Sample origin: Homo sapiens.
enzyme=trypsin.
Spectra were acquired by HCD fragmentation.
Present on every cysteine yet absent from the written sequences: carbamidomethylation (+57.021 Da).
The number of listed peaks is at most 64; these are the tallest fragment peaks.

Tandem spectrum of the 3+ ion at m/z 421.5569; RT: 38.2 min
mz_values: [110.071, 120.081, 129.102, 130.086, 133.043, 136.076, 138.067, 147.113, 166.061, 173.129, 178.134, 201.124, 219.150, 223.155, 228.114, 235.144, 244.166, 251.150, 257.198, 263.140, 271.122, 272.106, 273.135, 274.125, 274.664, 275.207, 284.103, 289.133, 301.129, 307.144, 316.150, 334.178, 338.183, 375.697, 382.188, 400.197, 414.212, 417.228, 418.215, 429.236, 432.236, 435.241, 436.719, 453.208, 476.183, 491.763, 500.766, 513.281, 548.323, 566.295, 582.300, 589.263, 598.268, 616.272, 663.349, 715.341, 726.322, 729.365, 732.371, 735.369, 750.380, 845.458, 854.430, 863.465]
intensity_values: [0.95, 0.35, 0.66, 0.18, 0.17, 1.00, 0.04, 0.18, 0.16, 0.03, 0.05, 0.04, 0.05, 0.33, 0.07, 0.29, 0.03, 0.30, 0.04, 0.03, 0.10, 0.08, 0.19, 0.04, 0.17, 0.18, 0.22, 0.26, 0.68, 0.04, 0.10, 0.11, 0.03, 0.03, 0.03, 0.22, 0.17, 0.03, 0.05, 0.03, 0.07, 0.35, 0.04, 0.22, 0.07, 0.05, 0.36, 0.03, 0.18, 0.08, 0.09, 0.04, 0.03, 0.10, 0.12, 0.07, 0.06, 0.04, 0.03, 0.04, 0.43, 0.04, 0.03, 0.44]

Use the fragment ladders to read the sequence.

At charge 3+, a precursor m/z of 421.5569 gives a neutral mass of 1261.649 Da.

y series, C-terminal residue first, counted from water plus a proton (19.018):
y1 147.113: +128.095 = K
y2 275.207: +128.094 = K
y3 435.241: +160.034 = C(+57.02)
y4 548.323: +113.082 = L/I
y5 663.349: +115.026 = D
y6 750.380: +87.031 = S
y7 863.465: +113.085 = L/I
Delta mass, final y ion to intact peptide (MH+): 399.19 = an unread stretch

b series, N-terminal residue first, counted from a proton (1.007):
b2 263.140: +262.133 = a gap consistent with V + Y
b3 400.197: +137.057 = H
b4 513.281: +113.084 = L/I
b6 715.341: +202.060 = a gap consistent with A + M, or D + S

These steps get as far as <262.133>HLSDLCKK, leaving the gaps open. Mass does not tell L from I, so L stands for either.

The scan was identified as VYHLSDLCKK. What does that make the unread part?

The gap of 262.133 is VY, calculated 262.132.
Peptide mass: 1261.649 Da (calculated).

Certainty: 99%
Fragment ions:
  110.071 imm H
  129.102 y1-H2O
  130.086 y1-NH3
  133.043 imm C(cam)
  136.076 imm Y
  147.113 y1
  173.129 int(LS-CO)
  201.124 int(LS)
  223.155 int(HL-CO)
  235.144 a2
  251.150 int(HL)
  257.198 y2-H2O
  263.140 b2
  273.135 int(YH-CO)
  274.664 y4++
  275.207 y2
  289.133 int(CK)
  301.129 int(YH)
  316.150 int(LSD)
  334.178 y8+++
  338.183 int(HLS)
  375.697 y6++
  382.188 b3-H2O
  400.197 b3
  414.212 int(YHL)
  417.228 y3-H2O
  418.215 y3-NH3
  429.236 int(LSDL)
  432.236 y7++
  435.241 y3
  453.208 int(HLSD)
  476.183 int(SDLC)
  491.763 y8-H2O++
  500.766 y8++
  513.281 b4
  548.323 y4
  582.300 y9++
  663.349 y5
  715.341 b6
  732.371 y6-H2O
  750.380 y6
  845.458 y7-H2O
  863.465 y7